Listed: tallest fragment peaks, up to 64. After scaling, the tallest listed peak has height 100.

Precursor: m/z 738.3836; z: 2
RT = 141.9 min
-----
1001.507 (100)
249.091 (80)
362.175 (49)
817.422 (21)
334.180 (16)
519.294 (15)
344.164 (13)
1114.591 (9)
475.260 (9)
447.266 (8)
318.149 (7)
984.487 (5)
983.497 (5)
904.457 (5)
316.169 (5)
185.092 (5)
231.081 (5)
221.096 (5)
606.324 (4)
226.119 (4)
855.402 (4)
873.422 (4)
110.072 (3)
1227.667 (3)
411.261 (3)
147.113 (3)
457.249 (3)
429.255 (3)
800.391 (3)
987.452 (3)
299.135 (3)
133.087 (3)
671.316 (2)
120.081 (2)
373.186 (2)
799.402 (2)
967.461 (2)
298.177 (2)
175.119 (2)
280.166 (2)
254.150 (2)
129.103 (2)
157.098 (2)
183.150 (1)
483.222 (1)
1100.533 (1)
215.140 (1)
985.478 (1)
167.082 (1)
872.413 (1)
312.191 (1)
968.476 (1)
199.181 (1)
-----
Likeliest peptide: M(ox)TLIPSPNSPFQK
Estimated probability: 99%
Formula: C66H106N16O20S; Monoisotopic mass: 1474.7490 Da; Source protein: Tetratricopeptide repeat protein 28 (TTC28, Q96AY4); Order not shown by the fragments: M1-T2, P7-N8, P10-Q12
Peaks accounted for: 1001.507 -> y(9), 249.091 -> b(2), 362.175 -> b(3), 817.422 -> y(7), 334.180 -> a(3), 519.294 -> y(4), 344.164 -> b(3)-H2O, 1114.591 -> y(10), 475.260 -> b(4), 447.266 -> a(4), 984.487 -> y(9)-NH3, 983.497 -> y(9)-H2O, 904.457 -> y(8), 185.092 -> b(2)-CH4SO, 231.081 -> b(2)-H2O, 221.096 -> a(2), 606.324 -> y(5), 1227.667 -> y(11), 411.261 -> b(4)-CH4SO, 147.113 -> y(1), 457.249 -> b(4)-H2O, 800.391 -> y(7)-NH3, 299.135 -> int(SPN), 671.316 -> int(PNSPFQ), 120.081 -> imm(F), 373.186 -> int(PFQ), 298.177 -> b(3)-CH4SO, 129.103 -> y(1)-H2O, 483.222 -> int(PSPNS), 215.140 -> int(TL)

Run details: The sample was obtained from Homo sapiens. The digesting enzyme was trypsin. Note that fragmentation was by HCD.